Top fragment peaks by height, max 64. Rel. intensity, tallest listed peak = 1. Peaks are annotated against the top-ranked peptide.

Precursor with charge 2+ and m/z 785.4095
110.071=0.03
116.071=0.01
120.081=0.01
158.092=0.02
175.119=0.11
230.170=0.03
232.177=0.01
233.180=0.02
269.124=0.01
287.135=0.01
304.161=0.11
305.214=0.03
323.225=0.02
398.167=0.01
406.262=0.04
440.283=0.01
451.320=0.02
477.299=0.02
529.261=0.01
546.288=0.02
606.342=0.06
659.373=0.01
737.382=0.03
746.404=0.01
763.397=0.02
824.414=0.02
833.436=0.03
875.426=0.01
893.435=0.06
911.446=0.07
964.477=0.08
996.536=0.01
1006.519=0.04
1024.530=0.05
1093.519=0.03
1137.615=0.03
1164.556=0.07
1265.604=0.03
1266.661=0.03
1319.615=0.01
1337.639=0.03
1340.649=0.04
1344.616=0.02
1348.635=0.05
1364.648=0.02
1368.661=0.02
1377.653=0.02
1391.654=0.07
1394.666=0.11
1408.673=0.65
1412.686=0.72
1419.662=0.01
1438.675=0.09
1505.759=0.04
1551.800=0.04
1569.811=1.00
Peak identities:
158.092	y1-NH3
175.119	y1
287.135	y2-NH3
304.161	y2
305.214	whole tag
406.262	b1
477.299	b2
529.261	y4-NH3
546.288	y4
606.342	b3
659.373	y5
737.382	b4
746.404	y6
824.414	b5
833.436	y7
893.435	b6-H2O
911.446	b6
964.477	y8
996.536	a7
1006.519	b7-H2O
1024.530	b7
1093.519	y9
1137.615	b8
1164.556	y10
1266.661	b9
1569.811	parent
Match: [TMTpro]-TAEMSSILEER
Certainty: near certain, 99%
Modified residues: a TMTpro tag on the N-terminus
Chemical formula: C59[13C]7H113N15[15N]2O24S
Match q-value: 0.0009
Neutral mass: 1568.804 Da
Cleavage: one end was not made by the enzyme
Residues whose order the peaks leave open: none

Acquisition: The sample originates from Rattus norvegicus. Sample conditions: material: hippocampus; time: aged (70 weeks old at start); tmt mix: ethanol gavage and water gavage rats; fraction: 16. The digest was prepared with trypsin. The mass spectrometer was Q Exactive HF.